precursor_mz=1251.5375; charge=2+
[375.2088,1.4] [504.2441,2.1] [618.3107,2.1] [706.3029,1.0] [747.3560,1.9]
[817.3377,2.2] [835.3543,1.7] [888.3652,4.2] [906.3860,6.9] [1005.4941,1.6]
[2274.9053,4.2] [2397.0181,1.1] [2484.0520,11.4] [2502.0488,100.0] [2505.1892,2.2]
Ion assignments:
- 618.3107: y5
- 747.3560: y6
- 2274.9053: y20
- 375.2088: b3
- 504.2441: b4
- 706.3029: b6
- 835.3543: b7
- 906.3860: b8
- 817.3377: b7-H2O
- 888.3652: b8-H2O
- 2502.0488: prec
Candidate: QVFESDEAPDGSSYQDEQDDLK
Confidence in the match: fairly confident
Alternatives: -
Calculated mass: 2501.0354 Da; Mass error: +10.0 ppm; Intensity explained: 89%; Bonds covered: 8 of 21; Protein: Dedicator of cytokinesis protein 7 (Dock7, Q8R1A4); Species: Mus musculus; Precursor neutral mass: 2501.060 Da

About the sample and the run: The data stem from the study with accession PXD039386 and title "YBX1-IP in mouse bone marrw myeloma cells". Sample source (organism): Mus musculus. Sample details: material: bone marrow myeloma cells; treatment: immunoprecipitation with anti-YBX1 antibody; extract: YBX1 immunoprecipitate, in-gel trypsin digest. Proteolysis: trypsin. Fragmentation: CID; instrument: Q Exactive HF.